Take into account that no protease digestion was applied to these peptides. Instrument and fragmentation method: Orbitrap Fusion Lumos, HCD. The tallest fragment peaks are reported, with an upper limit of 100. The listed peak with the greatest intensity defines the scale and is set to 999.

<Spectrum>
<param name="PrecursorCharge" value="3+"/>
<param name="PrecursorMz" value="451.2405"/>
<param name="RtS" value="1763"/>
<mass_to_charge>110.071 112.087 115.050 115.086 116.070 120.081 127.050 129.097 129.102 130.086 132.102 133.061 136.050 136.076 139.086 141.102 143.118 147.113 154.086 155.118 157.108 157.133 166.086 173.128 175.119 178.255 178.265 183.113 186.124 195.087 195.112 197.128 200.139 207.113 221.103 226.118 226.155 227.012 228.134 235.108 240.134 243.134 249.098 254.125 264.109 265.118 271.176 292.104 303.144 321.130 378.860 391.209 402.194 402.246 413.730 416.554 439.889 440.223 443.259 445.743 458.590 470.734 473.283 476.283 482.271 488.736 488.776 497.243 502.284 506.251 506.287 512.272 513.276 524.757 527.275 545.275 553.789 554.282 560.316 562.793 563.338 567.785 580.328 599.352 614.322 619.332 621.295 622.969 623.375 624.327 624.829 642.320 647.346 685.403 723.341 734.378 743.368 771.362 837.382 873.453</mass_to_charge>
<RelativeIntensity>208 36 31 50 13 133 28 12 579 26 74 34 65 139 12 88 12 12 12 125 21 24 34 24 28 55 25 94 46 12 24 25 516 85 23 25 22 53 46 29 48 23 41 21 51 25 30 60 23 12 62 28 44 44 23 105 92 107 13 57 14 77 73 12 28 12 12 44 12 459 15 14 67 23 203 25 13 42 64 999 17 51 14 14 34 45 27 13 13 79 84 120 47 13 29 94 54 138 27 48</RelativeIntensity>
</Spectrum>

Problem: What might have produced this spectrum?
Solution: NIAYRSSSANRL
Confidence: confident
Other possibilities: none in contention

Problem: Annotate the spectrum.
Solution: 132.102 -> y1; 402.246 -> y3; 473.283 -> y4; 560.316 -> y5; 647.346 -> y6; 734.378 -> y7; 445.743 -> y8(2+); 527.275 -> y9(2+); 562.793 -> y10(2+); 619.332 -> y11(2+); 228.134 -> b2; 440.223 -> b8(2+); 873.453 -> y8-NH3; 553.789 -> y10-H2O(2+); 554.282 -> y10-NH3(2+); 200.139 -> a2; 271.176 -> a3; 391.209 -> int(AYR); 112.087 -> R-NH3 immonium; 136.076 -> Y immonium

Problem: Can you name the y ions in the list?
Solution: y1, y3, y4, y5, y6, y7, y8, y9, y10 and y11.

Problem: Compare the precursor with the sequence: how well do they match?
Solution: theoretical_mz=451.2407; error=-0.5 ppm.